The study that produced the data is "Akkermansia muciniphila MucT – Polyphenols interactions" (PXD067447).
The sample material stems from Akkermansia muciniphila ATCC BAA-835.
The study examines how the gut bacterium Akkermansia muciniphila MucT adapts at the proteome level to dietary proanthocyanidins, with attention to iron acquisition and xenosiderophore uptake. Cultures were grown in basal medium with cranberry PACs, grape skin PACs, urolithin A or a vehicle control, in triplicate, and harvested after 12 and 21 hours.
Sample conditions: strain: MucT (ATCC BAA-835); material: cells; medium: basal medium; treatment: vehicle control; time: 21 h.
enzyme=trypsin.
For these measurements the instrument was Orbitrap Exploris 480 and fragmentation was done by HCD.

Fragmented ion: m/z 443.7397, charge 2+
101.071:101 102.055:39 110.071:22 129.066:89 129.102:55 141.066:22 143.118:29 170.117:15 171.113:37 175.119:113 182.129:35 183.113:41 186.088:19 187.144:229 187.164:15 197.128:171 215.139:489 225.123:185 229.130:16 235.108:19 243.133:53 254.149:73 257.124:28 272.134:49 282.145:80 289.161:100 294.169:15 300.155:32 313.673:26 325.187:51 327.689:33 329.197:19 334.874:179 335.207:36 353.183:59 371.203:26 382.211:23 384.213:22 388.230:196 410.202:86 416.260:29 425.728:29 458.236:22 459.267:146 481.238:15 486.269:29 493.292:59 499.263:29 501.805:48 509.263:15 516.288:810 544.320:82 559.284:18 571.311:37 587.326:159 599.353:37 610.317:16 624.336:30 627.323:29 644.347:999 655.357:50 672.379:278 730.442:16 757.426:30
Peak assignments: 175.119 y1 +R | 289.161 y2 +N | 388.230 y3 +V | 459.267 y4 +A | 516.288 y5 +G | 587.326 y6 +A | 294.169 y6²⁺ | 644.347 y7 +G | 757.426 y8 +L | 243.133 b2 +EL | 300.155 b3 +G | 272.134 y2-NH3 | 371.203 y3-NH3 | 499.263 y5-NH3 | 627.323 y7-NH3 | 225.123 b2-H2O | 282.145 b3-H2O | 353.183 b4-H2O | 410.202 b5-H2O | 481.238 b6-H2O | 102.055 a1 | 215.139 a2 | 101.071 int. GA-CO | 129.066 int. GA | 143.118 int. LG-CO | 171.113 int. LG | 186.088 int. GAG | 257.124 int. GAGA
Best hit: ELGAGAVNR
Assignment confidence: very high
Mods: none; Chemical formula: C36H63N13O13; Theoretical neutral mass: 885.4668 Da; Precursor mass error: -2.2 ppm; Cleavages seen: 8 of 8; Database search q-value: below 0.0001; Protein: Uncharacterized protein (Amuc_2023, B2UP62); Order not shown by the fragments: none